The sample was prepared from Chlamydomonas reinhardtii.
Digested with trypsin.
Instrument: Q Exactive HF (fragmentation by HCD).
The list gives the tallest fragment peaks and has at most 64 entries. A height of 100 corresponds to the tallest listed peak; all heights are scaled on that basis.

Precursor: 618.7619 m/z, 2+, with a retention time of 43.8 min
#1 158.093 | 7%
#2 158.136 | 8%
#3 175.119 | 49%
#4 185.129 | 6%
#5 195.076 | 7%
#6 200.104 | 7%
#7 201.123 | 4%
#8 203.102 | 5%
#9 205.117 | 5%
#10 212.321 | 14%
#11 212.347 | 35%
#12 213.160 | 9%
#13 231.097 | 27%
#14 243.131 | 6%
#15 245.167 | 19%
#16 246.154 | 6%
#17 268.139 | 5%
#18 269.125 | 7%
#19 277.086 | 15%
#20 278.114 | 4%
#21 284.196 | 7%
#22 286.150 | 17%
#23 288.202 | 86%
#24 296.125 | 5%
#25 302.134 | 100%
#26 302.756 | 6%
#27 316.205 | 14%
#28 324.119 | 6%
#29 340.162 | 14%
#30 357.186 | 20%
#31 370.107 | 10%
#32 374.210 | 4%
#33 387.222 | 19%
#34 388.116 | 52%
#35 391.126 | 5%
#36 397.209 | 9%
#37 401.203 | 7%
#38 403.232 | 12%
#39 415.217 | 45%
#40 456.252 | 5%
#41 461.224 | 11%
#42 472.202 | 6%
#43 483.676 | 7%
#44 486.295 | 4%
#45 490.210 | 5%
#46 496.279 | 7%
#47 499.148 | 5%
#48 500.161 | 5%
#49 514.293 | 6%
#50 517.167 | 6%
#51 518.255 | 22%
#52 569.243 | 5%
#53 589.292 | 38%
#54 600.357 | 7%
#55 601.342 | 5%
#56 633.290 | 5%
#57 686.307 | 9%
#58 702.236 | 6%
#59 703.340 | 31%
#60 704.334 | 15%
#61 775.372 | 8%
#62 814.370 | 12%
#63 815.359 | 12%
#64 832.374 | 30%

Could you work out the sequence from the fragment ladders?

The neutral mass is 1235.509 Da for the 2+ precursor at m/z 618.7619.

y-ion series, C-terminus onward, starting at 19.018 (water plus a proton):
y1 175.119: +156.101 = R
y2 288.202: +113.083 = L/I
y3 403.232: +115.030 = D
y4 518.255: +115.023 = D
y5 589.292: +71.037 = A
y6 703.340: +114.048 = N
y7 832.374: +129.034 = E
Gap from the last y ion to MH+: 404.14 = an unread stretch

These singly charged ions give only part of the sequence: <404.14>ENADDLR. Each L may be isoleucine.

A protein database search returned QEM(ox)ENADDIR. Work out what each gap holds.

QEM(ox) weighs 404.137, for the gap of 404.14.
Peptide mass: 1235.509 Da (calculated).

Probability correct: 99%
Assignments: 288.202 = y_2 | 388.116 = b_3-NH3 | 175.119 = y_1 | 589.292 = y_5 | 703.340 = y_6 | 832.374 = y_7 | 518.255 = y_4 | 277.086 = internal EM(ox) | 815.359 = y_7-NH3 | 403.232 = y_3 | 814.370 = y_7-H2O | 686.307 = y_6-NH3 | 158.093 = y_1-NH3 | 702.236 = b_6-NH3 | 490.210 = y_8²⁺ | 391.126 = internal M(ox)EN